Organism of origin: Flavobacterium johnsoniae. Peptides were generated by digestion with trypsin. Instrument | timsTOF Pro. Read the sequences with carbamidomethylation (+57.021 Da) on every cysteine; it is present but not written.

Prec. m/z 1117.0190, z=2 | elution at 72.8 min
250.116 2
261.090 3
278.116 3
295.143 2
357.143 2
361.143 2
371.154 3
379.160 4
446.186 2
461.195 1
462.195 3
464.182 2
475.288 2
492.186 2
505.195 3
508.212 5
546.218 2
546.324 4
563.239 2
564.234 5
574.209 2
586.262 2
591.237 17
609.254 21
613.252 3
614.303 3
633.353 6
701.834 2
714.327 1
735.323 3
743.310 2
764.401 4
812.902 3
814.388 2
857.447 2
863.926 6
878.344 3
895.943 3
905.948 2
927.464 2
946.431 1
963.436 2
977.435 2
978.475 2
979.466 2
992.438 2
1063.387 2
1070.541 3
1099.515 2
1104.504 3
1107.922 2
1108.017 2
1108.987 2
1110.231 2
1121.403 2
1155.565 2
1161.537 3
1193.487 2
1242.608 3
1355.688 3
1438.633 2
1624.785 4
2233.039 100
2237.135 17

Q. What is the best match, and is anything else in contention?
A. NYTETPGDISDLYMSASQIK
Confidence: very high

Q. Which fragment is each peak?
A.
mz,ion
475.29,y4
546.32,y5
633.35,y6
764.40,y7
927.46,y8
1155.57,y10
1242.61,y11
1355.69,y12
1624.79,y15
812.90,y15++
978.48,y18++
278.12,b2
379.16,b3
508.21,b4
609.25,b5
878.34,b8
1193.49,b11
261.09,b2-NH3
591.24,b5-H2O
250.12,a2
1108.02,precursor-H2O++
2233.04,precursor
371.15,internal TPGD

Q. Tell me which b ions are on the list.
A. b2, b3, b4, b5, b8 and b11.